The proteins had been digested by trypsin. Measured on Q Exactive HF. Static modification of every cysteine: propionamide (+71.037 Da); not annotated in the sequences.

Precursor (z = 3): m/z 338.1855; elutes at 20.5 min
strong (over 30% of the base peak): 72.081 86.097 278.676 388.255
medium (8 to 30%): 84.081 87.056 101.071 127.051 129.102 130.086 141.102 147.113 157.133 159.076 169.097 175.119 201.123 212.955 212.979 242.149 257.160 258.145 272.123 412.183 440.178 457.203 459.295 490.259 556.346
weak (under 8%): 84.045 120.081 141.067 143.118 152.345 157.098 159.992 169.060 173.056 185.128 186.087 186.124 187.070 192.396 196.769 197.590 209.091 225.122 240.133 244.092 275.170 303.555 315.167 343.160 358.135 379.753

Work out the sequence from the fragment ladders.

The neutral mass of the precursor (m/z 338.1855, 3+) is 1011.535 Da.

Series: y; read from: C-terminus; start: water plus a proton (19.018):
y1 147.113: +128.095 = K
y2 275.170: +128.057 = Q
y3 388.255: +113.085 = L/I
y4 459.295: +71.040 = A
y5 556.346: +97.051 = P
Whole peptide (MH+) minus the last y ion: 456.20 = an unresolved gap

b ladder, starting at 1.007 for a proton, read from the N-terminus:
b? 157.098: +156.091 = a gap consistent with R, or G + V
b? 272.123: +115.025 = D
b? 343.160: +71.037 = A
b? 457.203: +114.043 = N

These singly charged ions give only part of the sequence: (156.091 Da)DANPALQK. I and L are not distinguished.

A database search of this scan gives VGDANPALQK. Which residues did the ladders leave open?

- VG: calculated 156.090, observed 156.091
The whole peptide comes to 1011.535 Da, against 1011.535 measured.

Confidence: 0.99
Assignments:
- y1, 147.113
- y2, 275.170
- y3, 388.255
- y4, 459.295
- y5, 556.346
- y5^2, 278.676
- b2, 157.098
- b3, 272.123
- b4, 343.160
- b5, 457.203
- y1-17, 130.086
- y2-18, 257.160
- y2-17, 258.145
- b5-17, 440.178
- a2, 129.102
- a4, 315.167
- PA-28 internal, 141.102
- AL-28 internal, 157.133
- DA-28 internal, 159.076
- PA internal, 169.097
- GD internal, 173.056
- AL internal, 185.128
- AN internal, 186.087
- DA internal, 187.070
- LQ internal, 242.149
- GDA internal, 244.092
- GDAN internal, 358.135
- imm(V), 72.081
- imm(Q-17), 84.045
- imm(K-17), 84.081
- imm(L/I), 86.097
- imm(N), 87.056
- imm(Q), 101.071